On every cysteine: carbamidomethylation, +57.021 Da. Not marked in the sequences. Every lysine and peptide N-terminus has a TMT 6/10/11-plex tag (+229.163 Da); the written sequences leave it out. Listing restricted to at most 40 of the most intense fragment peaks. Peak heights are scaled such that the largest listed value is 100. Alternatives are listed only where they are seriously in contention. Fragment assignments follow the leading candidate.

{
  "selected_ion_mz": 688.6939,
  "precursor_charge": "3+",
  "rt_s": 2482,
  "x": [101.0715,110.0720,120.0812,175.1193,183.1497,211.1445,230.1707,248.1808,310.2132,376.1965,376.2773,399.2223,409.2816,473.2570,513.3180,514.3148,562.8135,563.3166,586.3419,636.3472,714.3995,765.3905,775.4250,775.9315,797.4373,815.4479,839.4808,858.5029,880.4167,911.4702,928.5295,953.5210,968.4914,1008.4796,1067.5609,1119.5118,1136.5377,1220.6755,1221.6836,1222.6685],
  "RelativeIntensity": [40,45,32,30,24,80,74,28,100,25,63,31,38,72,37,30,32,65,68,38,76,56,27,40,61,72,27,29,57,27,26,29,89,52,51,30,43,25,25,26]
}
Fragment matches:
m/z 175.1193: y1
m/z 376.1965: y3
m/z 636.3472: y5
m/z 765.3905: y6
m/z 880.4167: y7
m/z 1008.4796: y8
m/z 1136.5377: y9
m/z 473.2570: b2
m/z 586.3419: b3
m/z 714.3995: b4
m/z 815.4479: b5
m/z 928.5295: b6
m/z 1119.5118: y9-NH3
m/z 797.4373: b5-H2O
m/z 101.0715: Q immonium
m/z 120.0812: F immonium
m/z 230.1707: cleaved tag
Best match: QDLQTLQQDEFLNSR (99%)
Monoisotopic mass: 2063.0486 Da; Error: +5.4 ppm; Bond coverage: 11 of 14; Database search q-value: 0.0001; Observed mass: 2063.060 Da; Residues whose order the peaks leave open: Q1-D2, F11-L12, N13-S14

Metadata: Source species: Rattus norvegicus. Recorded for this sample: material: adenohypophysis; multiplexed conditions: negative control and GnRH (gonadorelin) treated. Cleavage enzyme: trypsin. Instrument: Q Exactive HF (fragmentation by HCD).